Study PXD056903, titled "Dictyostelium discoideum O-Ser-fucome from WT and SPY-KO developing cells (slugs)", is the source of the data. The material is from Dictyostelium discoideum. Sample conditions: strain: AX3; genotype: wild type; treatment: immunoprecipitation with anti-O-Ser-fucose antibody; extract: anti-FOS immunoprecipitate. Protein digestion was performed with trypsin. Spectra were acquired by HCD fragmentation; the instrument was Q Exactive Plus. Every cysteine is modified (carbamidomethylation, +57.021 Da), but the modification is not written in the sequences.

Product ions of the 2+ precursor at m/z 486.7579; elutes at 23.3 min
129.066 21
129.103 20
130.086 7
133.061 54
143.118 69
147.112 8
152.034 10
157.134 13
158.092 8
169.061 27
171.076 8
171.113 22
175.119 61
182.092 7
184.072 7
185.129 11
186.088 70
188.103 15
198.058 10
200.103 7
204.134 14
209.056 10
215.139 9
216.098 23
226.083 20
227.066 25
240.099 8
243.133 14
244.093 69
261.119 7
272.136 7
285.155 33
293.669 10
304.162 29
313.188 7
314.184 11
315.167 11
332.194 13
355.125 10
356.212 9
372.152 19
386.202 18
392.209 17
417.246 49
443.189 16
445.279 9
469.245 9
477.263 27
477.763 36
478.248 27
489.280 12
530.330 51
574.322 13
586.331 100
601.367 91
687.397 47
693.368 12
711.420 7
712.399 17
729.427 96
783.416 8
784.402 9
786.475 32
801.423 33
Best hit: DQQALLER (confident)
Modified residues: none
Elemental formula: C40H69N13O15
Explained intensity: 44%
Bond coverage: 6 of 7
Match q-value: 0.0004
Neutral mass: 971.501 Da
Residues the ladder does not order: D1-Q2
Ions assigned: 729.43 y6 | 601.37 y5 | 244.09 b2 | 175.12 y1 | 530.33 y4 | 417.25 y3 | 304.16 y2 | 478.25 precursor-NH3++ | 227.07 b2-NH3 | 216.10 a2 | 226.08 b2-H2O | 372.15 b3 | 712.40 y6-NH3 | 443.19 b4 | 243.13 internal LE | 157.13 internal AL-CO | 185.13 internal AL | 355.13 b3-NH3 | 356.21 y6-H2O++ | 215.14 internal LE-CO | 158.09 y1-NH3 | 711.42 y6-H2O | 200.10 internal QA | 313.19 internal QAL
Looks chimeric with: GINTPSLNR, charge 2, m/z 486.27; its peaks: 171.11 b2 | 285.16 b3 | 386.20 b4 | 489.28 y4 | 586.33 y5 | 801.42 y7